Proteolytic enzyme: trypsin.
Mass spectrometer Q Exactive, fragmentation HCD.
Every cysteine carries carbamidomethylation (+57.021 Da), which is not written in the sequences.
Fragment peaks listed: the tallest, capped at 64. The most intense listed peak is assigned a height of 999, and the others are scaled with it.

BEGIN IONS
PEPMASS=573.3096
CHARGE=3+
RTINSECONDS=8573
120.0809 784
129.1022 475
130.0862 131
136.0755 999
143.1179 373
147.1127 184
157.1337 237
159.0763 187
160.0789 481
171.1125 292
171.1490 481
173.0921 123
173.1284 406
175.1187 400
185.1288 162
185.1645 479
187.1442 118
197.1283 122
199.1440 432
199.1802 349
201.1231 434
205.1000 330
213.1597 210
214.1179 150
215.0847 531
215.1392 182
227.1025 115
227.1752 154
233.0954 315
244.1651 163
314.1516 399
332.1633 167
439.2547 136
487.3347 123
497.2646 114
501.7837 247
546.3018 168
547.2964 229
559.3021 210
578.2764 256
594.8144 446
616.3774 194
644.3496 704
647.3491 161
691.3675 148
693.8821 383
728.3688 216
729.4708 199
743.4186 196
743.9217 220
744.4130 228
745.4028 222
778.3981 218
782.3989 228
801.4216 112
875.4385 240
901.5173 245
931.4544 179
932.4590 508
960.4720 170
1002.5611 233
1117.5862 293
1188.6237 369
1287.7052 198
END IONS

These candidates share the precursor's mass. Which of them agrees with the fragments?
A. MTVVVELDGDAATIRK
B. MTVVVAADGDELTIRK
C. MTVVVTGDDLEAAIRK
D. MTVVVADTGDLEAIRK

D. Totals of matched b and y ions: 9 for A, 11 for B, 10 for C and 17 for D.

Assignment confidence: very strong
Fragment annotation: 147.1127 is y1, 487.3347 is y4, 616.3774 is y5, 729.4708 is y6, 901.5173 is y8, 1002.5611 is y9, 501.7837 is y9²⁺, 1117.5862 is y10, 559.3021 is y10²⁺, 1188.6237 is y11, 594.8144 is y11²⁺, 1287.7052 is y12, 644.3496 is y12²⁺, 693.8821 is y13²⁺, 743.4186 is y14²⁺, 233.0954 is b2, 332.1633 is b3, 129.1022 is y1-H2O, 130.0862 is y1-NH3, 215.0847 is b2-H2O, 314.1516 is b3-H2O, 205.1000 is a2, 743.9217 is y14²⁺ M+1